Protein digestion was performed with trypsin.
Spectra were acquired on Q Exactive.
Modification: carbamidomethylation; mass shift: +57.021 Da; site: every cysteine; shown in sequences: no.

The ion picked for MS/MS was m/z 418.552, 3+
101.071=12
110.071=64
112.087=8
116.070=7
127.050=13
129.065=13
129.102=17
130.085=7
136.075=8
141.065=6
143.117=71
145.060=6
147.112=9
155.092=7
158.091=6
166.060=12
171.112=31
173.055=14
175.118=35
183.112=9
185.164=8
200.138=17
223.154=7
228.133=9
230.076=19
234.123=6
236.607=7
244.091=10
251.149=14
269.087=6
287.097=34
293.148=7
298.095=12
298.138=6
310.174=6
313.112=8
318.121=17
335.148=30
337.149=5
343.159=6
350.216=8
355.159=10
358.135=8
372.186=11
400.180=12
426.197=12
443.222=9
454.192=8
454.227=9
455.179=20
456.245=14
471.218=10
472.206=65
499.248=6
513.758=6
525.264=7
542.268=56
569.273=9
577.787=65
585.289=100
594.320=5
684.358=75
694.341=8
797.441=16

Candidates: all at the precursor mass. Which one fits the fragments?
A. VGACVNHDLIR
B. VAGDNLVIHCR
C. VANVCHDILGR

VAGDNLVIHCR, labeled B.

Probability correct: 99%
Fragment ions:
- y1, 175.118
- y2, 335.148
- y3, 472.206
- y3++, 236.607
- y4, 585.289
- y4++, 293.148
- y5, 684.358
- y6, 797.441
- y7++, 456.245
- y8++, 513.758
- y9++, 542.268
- y10++, 577.787
- b2, 171.112
- b3, 228.133
- b4, 343.159
- y1-NH3, 158.091
- y2-NH3, 318.121
- y3-NH3, 455.179
- y10-NH3++, 569.273
- a2, 143.117
- a3, 200.138
- internal AG-CO, 101.071
- internal AG, 129.065
- internal GD-CO, 145.060
- internal GD, 173.055
- internal IH-CO, 223.154
- internal DN, 230.076
- internal AGD, 244.091
- internal IH, 251.149
- internal GDN, 287.097
- internal HC, 298.095
- internal VIH, 350.216
- internal AGDN, 358.135
- internal GDNL, 400.180
- imm. H, 110.071
- imm. R-NH3, 112.087